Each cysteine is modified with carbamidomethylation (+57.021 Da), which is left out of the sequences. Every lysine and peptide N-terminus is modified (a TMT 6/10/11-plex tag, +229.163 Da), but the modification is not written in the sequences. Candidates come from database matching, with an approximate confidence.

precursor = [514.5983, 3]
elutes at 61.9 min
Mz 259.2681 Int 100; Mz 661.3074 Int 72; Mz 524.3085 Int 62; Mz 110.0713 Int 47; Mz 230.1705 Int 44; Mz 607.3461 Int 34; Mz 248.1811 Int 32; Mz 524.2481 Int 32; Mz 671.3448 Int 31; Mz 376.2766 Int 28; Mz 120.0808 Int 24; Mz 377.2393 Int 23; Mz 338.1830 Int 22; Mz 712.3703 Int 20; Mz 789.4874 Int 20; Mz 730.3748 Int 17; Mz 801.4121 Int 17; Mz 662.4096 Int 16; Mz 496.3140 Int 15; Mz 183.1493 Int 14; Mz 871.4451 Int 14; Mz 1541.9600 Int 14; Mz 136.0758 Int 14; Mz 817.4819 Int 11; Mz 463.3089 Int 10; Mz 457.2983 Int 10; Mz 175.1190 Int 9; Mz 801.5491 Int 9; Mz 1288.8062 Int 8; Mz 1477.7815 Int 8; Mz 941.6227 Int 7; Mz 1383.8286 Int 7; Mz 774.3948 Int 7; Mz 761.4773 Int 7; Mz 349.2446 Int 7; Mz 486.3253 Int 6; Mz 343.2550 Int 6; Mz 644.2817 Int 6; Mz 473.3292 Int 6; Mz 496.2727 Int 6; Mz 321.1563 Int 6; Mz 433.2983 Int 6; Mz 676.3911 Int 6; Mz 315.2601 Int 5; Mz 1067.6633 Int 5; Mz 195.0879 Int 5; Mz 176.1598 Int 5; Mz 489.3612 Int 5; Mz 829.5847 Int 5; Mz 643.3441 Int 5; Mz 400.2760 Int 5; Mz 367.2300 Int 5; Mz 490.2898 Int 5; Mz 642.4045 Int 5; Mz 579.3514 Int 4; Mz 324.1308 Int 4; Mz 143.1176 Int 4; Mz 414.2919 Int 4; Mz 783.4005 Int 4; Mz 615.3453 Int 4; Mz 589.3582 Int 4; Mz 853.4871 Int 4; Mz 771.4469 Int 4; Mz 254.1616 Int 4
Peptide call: FFM[Oxidation]PIHGEYR
Confidence: confident, 99%
Close rivals: none found
Mass error: +2.0 ppm
Intensity explained: 52%
Organism: Bacillus subtilis
Observed mass: 1540.773 Da
Order not fixed by the main ion series: G7-E8
Annotated peaks: 175.12 is y1 | 338.18 is y2 | 524.25 is y4 | 661.31 is y5 | 774.39 is y6 | 871.45 is y7 | 377.24 is b1 | 524.31 is b2 | 671.34 is b3 | 321.16 is y2-NH3 | 644.28 is y5-NH3 | 607.35 is b3-CH4SO | 817.48 is b5-CH4SO | 349.24 is a1 | 496.31 is a2 | 643.34 is a3 | 195.09 is internal-HG | 324.13 is internal-HGE | 110.07 is imm(H) | 120.08 is imm(F) | 136.08 is imm(Y) | 230.17 is cleaved tag

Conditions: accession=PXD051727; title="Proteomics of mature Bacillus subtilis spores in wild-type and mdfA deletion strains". The material is from Bacillus subtilis PY79. Experimental condition: strain: PY79; material: mature spores; extract: high pH reversed-phase peptide fraction; fraction: 6. Cleavage enzyme: trypsin. Acquisition instrument: Orbitrap Fusion.